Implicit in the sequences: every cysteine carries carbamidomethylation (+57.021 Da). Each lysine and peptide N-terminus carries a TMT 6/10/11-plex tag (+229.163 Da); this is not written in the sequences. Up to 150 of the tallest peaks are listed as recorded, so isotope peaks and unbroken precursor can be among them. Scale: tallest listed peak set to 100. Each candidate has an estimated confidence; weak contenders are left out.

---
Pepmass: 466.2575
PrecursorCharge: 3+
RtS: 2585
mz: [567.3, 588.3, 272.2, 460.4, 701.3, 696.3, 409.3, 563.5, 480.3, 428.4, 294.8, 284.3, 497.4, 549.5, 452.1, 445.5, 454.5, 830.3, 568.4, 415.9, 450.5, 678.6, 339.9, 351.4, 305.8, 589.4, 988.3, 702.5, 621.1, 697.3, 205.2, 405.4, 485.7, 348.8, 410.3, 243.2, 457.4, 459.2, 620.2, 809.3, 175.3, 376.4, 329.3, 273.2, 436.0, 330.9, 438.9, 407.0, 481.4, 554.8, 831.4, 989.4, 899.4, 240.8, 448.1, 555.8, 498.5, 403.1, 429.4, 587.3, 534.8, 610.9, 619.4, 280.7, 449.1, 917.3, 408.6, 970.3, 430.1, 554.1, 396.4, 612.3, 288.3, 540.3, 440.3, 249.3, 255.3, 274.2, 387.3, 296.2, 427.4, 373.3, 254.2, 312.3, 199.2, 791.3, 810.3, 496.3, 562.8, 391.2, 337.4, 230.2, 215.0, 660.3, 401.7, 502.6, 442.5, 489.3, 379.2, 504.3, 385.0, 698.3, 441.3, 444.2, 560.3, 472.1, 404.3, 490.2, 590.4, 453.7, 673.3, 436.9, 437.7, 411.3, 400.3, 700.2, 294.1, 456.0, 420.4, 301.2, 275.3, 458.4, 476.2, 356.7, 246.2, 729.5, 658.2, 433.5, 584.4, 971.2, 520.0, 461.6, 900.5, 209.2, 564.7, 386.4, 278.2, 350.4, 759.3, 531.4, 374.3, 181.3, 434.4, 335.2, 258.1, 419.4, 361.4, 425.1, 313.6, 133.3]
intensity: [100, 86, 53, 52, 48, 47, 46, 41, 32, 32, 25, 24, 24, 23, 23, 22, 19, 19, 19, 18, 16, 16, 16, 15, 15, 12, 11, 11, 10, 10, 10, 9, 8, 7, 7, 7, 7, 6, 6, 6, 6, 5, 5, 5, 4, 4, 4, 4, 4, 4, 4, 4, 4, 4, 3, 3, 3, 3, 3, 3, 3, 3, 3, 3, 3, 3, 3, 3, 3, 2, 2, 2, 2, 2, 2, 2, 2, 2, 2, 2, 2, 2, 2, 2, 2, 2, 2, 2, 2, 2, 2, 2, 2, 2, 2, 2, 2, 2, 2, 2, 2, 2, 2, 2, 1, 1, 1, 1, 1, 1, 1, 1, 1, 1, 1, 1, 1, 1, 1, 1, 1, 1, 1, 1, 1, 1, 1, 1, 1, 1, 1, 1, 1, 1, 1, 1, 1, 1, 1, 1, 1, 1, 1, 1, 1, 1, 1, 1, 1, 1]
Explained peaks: y2 +PR (272.2); y3 +H (409.3); y3++ (205.2); y4 +A (480.3); y5 +S (567.3); y5++ (284.3); y6 +E (696.3); y6++ (348.8); y7++ +L (405.4); y9++ +VC (534.8); b1 +V (329.3); b2 +V (428.4); b3 +C (588.3); b3++ (294.8); b4 +L (701.3); b5 +E (830.3); b5++ (415.9); b7 +SA (988.3); b8++ +H (563.5); y6-H2O++ (339.9); b6-H2O++ (450.5); precursor-H2O+++ (460.4); b2 13C (429.4); y4 13C (481.4); y5 13C (568.4); b3 13C (589.4); y6 13C (697.3); b4 13C (702.5); b5 13C (831.4); b7 13C (989.4)
Call: VVCLESAHPR
Confidence: very strong
Other candidates: nothing close
Mods: only the fixed ones | Elemental formula: C57[13C]4H102N17[15N]O17S | Monoisotopic mass: 1395.7496 Da | Precursor error: +0.8 ppm | Bonds covered: 8 of 9 | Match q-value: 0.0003 | Protein: LEM domain-containing protein 2 (LEMD2, Q8NC56) | Protein positions: 353-362 | Neutral mass: 1395.751 Da

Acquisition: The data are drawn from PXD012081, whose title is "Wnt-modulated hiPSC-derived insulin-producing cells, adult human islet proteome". Taxon: Homo sapiens. The peptides come from proteins digested with trypsin. Which instrument and fragmentation? Orbitrap Fusion and CID. Fragment tolerance: 0.5 m/z.